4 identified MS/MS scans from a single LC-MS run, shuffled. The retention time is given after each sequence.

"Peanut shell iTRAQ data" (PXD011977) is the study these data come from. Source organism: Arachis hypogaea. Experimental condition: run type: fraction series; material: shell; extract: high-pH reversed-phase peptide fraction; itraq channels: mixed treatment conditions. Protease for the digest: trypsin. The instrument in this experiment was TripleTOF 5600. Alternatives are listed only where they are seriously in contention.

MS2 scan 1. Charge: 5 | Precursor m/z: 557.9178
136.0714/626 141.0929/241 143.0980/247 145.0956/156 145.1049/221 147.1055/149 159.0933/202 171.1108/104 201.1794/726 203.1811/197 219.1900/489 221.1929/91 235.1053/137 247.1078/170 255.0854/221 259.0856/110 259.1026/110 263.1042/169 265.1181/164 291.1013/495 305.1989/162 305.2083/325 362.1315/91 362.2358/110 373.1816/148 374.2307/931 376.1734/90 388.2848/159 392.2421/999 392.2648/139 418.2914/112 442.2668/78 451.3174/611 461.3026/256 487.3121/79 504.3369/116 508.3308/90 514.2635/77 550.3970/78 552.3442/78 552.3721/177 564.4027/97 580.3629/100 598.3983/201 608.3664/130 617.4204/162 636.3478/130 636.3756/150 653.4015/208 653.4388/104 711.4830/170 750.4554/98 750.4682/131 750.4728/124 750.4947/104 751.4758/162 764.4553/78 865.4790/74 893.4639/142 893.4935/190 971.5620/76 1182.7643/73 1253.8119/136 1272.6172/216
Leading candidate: [iTRAQ8plex]-SPFQEYTDFLAK[iTRAQ8plex]PTTK[iTRAQ8plex]
Confidence: 99%
Alternatives: none found
Fragment ions:
392.2421 → b1
451.3174 → y1
461.3026 → a2
552.3721 → y2
608.3664 → a3
636.3756 → b3
653.4015 → y3
750.4682 → y4
893.4639 → b5
1182.7643 → y5
1253.8119 → y6
1272.6172 → b8
RT (min): 36.4

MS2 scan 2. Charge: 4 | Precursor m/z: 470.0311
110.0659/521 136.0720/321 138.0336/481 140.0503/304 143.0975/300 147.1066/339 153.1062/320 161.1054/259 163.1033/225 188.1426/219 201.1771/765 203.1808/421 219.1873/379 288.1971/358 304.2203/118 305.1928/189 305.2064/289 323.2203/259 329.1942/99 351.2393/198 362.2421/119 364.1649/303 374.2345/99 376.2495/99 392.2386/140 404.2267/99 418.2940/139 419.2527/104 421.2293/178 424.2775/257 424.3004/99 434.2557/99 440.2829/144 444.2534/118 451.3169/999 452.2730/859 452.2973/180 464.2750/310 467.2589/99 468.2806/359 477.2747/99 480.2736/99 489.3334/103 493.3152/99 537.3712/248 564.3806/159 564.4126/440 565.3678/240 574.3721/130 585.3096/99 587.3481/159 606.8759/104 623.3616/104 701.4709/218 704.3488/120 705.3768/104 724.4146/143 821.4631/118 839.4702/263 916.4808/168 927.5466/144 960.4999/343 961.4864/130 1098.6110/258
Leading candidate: [iTRAQ8plex]-FLTIGNPEHIK[iTRAQ8plex]
Confidence: 99%
Alternatives: none found
Fragment ions:
351.2393 → y3²⁺
451.3169 → y1
452.2730 → b1
464.2750 → y5²⁺
537.3712 → a2
564.4126 → y2
565.3678 → b2
701.4709 → y3
705.3768 → b10-NH3²⁺
927.5466 → y5
1098.6110 → y7
RT (min): 25.8

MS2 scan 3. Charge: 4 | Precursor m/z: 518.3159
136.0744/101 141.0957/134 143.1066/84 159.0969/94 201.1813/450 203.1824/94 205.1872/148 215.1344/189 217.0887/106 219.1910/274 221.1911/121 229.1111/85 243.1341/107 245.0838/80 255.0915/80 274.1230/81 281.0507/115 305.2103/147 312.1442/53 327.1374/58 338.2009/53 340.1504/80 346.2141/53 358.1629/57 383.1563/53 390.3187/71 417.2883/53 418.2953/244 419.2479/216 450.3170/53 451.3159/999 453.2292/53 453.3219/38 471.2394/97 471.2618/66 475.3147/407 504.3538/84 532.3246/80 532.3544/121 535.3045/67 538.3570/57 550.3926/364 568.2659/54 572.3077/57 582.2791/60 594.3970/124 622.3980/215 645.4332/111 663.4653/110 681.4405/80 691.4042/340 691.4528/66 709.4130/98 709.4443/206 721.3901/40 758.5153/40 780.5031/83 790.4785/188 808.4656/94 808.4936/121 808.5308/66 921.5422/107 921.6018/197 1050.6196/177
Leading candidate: [iTRAQ8plex]-LGFSVLELDELVK[iTRAQ8plex]
Confidence: 99%
Alternatives: none found
Fragment ions:
305.2103 → whole tag
418.2953 → b1
451.3159 → y1
475.3147 → b2
550.3926 → y2
594.3970 → a3
622.3980 → b3
663.4653 → y3
691.4042 → b4-H2O
709.4130 → b4
790.4785 → b5-H2O
808.4936 → b5
1050.6196 → b7
RT (min): 55.8

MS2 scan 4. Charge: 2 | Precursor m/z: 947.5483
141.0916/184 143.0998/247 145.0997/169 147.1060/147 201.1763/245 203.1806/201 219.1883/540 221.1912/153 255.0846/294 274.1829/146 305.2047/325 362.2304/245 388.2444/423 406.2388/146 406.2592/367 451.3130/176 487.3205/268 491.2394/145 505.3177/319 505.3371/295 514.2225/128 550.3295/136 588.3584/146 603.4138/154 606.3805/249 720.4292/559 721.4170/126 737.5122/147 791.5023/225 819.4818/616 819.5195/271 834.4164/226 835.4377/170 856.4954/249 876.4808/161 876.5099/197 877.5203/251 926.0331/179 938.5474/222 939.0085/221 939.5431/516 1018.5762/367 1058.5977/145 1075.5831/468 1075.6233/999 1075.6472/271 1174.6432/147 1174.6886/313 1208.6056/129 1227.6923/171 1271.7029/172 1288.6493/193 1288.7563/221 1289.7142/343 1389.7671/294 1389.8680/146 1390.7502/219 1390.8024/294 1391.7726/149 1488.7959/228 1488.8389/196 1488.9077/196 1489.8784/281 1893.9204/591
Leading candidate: [iTRAQ8plex]-TVTNVGPANSVYIVR
Confidence: 99%
Alternatives: none found
Fragment ions:
274.1829 → y2
406.2592 → b1
487.3205 → b2-H2O
505.3371 → b2
550.3295 → y4
588.3584 → b3-H2O
606.3805 → b3
720.4292 → b4
819.4818 → b5
876.5099 → b6
938.5474 → precursor-H2O²⁺
939.0085 → precursor-NH3²⁺
1018.5762 → y9
1075.5831 → y10
1174.6432 → y11
1389.7671 → y13
1488.7959 → y14
RT (min): 20.3